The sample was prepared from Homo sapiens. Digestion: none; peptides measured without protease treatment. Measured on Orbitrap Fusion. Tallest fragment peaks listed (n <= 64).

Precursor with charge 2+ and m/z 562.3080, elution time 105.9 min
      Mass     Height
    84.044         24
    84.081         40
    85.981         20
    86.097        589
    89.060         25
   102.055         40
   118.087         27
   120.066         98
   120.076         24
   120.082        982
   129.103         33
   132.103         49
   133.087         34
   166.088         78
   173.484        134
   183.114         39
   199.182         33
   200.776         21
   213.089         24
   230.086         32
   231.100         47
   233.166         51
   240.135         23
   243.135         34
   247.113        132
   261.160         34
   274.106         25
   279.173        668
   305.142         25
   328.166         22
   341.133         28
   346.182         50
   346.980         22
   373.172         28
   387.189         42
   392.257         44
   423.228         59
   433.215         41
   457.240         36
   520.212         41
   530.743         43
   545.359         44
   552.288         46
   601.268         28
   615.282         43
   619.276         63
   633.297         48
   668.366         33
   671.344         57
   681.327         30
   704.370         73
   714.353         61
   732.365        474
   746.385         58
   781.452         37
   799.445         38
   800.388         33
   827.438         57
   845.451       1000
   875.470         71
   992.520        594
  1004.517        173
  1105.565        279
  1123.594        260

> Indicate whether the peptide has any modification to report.
Yes. On the peptide: oxidation on M2.

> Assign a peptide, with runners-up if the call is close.
VM[Oxidation]VSEGIIFL
Match confidence: high

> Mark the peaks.
845.451 b(8)
120.082 imm F
279.173 y(2)
992.520 b(9)
86.097 imm L/I
732.365 b(7)
247.113 b(2)
704.370 a(7)
619.276 b(6)
714.353 b(7)-H2O
827.438 b(8)-H2O
346.182 b(3)
132.103 y(1)
392.257 y(3)
387.189 internal SEGI
433.215 b(4)
102.055 imm E
183.114 b(2)-CH4SO
781.452 b(8)-CH4SO
261.160 y(2)-H2O
668.366 b(7)-CH4SO
373.172 internal VSEG
601.268 b(6)-H2O
274.106 internal SEG
84.044 imm E-H2O

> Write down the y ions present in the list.
y1, y2 and y3.